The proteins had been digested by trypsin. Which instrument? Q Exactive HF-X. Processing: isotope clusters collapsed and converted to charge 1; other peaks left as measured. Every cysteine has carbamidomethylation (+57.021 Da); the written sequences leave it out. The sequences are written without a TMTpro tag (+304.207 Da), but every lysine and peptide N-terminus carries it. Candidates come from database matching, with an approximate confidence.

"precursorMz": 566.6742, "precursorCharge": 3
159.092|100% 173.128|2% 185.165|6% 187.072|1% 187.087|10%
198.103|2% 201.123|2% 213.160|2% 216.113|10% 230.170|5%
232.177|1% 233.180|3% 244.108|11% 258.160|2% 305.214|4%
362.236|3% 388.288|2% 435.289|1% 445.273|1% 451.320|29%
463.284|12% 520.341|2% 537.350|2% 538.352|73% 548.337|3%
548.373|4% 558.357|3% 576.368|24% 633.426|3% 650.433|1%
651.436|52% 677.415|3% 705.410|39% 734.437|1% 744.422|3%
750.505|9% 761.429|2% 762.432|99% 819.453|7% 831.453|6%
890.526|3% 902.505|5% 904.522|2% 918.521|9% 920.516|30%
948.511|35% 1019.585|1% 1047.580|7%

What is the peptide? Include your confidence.
GTLEGWVLSK
Chance of being right: 0.99

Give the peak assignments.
{"159.092": "imm(W)", "762.432": "b5", "538.352": "y2", "651.436": "y3", "705.410": "b4", "948.511": "b6", "920.516": "a6", "451.320": "y1", "576.368": "b3", "463.284": "b2", "244.108": "int GW", "216.113": "int GW-CO", "750.505": "y4", "1047.580": "b7", "185.165": "int VL-CO", "305.214": "whole tag", "548.373": "a3", "633.426": "y3-H2O", "362.236": "b1", "558.357": "b3-H2O", "677.415": "a4", "744.422": "b5-H2O", "213.160": "int VL", "520.341": "y2-H2O", "201.123": "int LS", "173.128": "int LS-CO", "445.273": "b2-H2O", "187.072": "int EG", "1019.585": "a7", "435.289": "a2", "734.437": "a5"}

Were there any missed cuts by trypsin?
No.